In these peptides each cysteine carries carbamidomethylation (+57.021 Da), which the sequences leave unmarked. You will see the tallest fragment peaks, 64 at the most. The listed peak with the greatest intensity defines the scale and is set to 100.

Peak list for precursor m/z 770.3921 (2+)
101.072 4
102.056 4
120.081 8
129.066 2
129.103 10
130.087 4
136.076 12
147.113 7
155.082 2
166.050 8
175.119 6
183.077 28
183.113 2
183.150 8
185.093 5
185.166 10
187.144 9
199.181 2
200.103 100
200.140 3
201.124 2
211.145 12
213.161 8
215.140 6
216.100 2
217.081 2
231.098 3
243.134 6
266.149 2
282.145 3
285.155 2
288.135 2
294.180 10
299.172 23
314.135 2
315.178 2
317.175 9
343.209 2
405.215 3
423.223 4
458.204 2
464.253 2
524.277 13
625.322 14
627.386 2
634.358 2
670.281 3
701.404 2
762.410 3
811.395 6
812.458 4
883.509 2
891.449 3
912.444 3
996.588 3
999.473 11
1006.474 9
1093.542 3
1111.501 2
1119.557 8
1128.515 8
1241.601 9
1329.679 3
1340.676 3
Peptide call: AQVLESTWTTEFK
Match confidence: near certain
Theoretical neutral mass: 1538.7617 Da | Backbone bonds with an ion: 11 of 12 | Protein: Flagellar hook protein FlgE (HMPREF9195_01563, A0AA87NRA0) | Stretches of unproven order: A1-Q2
Interpreted peaks:
- 101.072: immonium Q
- 102.056: immonium E
- 120.081: immonium F
- 129.103: y1-H2O
- 130.087: y1-NH3
- 147.113: y1
- 183.077: b2-NH3
- 185.166: internal VL-CO
- 200.103: b2
- 213.161: internal VL
- 215.140: internal LE-CO
- 217.081: internal ES
- 231.098: internal TE
- 243.134: internal LE
- 282.145: b3-NH3
- 288.135: internal TW
- 294.180: y2
- 299.172: b3
- 405.215: y3-H2O
- 423.223: y3
- 524.277: y4
- 625.322: y5
- 811.395: y6
- 912.444: y7
- 999.473: y8
- 1111.501: y9-NH3
- 1128.515: y9
- 1241.601: y10
- 1340.676: y11

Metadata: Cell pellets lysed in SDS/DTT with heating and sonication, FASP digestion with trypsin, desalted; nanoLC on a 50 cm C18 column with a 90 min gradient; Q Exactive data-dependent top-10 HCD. Sample conditions: organism: Treponema sp. T19; material: cell pellet. Proteolysis was carried out with trypsin. Instrument used: Q Exactive.